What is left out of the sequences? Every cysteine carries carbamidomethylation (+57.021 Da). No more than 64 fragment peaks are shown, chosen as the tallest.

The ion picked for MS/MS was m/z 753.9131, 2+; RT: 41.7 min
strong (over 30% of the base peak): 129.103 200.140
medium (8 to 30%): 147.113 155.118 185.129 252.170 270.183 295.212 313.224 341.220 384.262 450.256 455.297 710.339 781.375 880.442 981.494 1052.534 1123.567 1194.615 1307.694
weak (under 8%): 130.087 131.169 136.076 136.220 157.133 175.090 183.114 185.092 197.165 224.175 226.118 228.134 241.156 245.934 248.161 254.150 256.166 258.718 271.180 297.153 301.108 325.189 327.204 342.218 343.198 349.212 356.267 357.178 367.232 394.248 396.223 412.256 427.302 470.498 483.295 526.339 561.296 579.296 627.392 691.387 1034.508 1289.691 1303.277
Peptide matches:
- AKLAAATVAMETTTK 99%
Mods: none; Molecular formula: C64H115N17O22S; Monoisotopic mass: 1505.8123 Da; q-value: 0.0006; Neutral mass: 1505.812 Da; Order taken from the database: A1-K2
Marked peaks: 129.103 y1-H2O, 200.140 b2, 1123.567 y11, 1194.615 y12, 1052.534 y10, 313.224 b3, 295.212 b3-H2O, 981.494 y9, 450.256 y4, 781.375 y7, 1307.694 y13, 384.262 b4, 710.339 y6, 880.442 y8, 147.113 y1, 185.129 internal-LA, 455.297 b5, 183.114 b2-NH3, 349.212 y3, 248.161 y2, 157.133 internal-LA-CO, 526.339 b6, 130.087 y1-NH3, 579.296 y5, 427.302 a5, 561.296 y5-H2O, 256.166 internal-LAA, 627.392 b7, 356.267 a4, 1034.508 y10-H2O, 1289.691 y13-H2O, 343.198 internal-AATV, 327.204 internal-LAAA, 367.232 b4-NH3

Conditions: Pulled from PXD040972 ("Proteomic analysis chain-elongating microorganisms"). Conditions of this sample: organism: Clostridium kluyveri-dominated enrichment culture; material: cell pellet; medium: mineral medium. The digestion used trypsin. Precursors were fragmented using HCD; instrument: Q Exactive.